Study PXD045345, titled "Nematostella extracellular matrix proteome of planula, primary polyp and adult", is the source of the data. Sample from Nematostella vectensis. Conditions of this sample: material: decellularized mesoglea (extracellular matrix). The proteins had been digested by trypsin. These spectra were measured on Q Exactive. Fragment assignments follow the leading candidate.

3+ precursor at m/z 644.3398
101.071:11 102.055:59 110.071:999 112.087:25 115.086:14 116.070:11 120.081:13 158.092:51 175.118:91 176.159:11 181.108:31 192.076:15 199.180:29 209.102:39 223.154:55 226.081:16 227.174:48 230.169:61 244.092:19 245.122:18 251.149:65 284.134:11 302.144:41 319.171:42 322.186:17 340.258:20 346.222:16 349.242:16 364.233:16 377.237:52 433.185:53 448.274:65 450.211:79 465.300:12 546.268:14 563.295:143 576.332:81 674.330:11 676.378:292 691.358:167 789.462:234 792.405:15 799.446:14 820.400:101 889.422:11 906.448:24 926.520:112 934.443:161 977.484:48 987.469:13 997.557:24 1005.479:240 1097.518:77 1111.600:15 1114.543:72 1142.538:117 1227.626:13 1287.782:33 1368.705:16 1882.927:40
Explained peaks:
mz,ion
101.071,Q immonium
102.055,E immonium
110.071,H immonium
112.087,R-NH3 immonium
120.081,F immonium
158.092,y1-NH3+
175.118,y1+
181.108,internal AH-CO
199.180,internal LI-CO
209.102,internal AH
223.154,internal HL-CO
227.174,internal LI
230.169,intact tag
244.092,internal QD
245.122,y2-NH3+
251.149,internal HL
302.144,y3-NH3+
319.171,y3+
322.186,internal AHL
340.258,internal LII
349.242,a1+
364.233,internal HLI
377.237,b1+
433.185,y4-NH3+
448.274,b2+
450.211,y4+
546.268,y5-NH3+
563.295,y5+
576.332,b3+
674.330,b4-NH3+
676.378,y6+
691.358,b4+
789.462,y7+
792.405,a5+
820.400,b5+
906.448,a6+
926.520,y8+
934.443,b6+
977.484,a7+
987.469,b7-H2O+
997.557,y9+
1005.479,b7+
1111.600,y10+
1114.543,a8+
1142.538,b8+
1368.705,b10+
Ranked matches:
  (tmt)-FAQDENAHLIIMGSR, near certain
Modified residues: a TMT 6/10/11-plex tag on the N-terminus
Chemical formula: C81[13C]4H136N23[15N]O25S
Error: +2.2 ppm
Source protein: UspA domain-containing protein (NEMVEDRAFT_v1g244537, A7SDN9)
Location: 121-135
Measured neutral mass: 1929.998 Da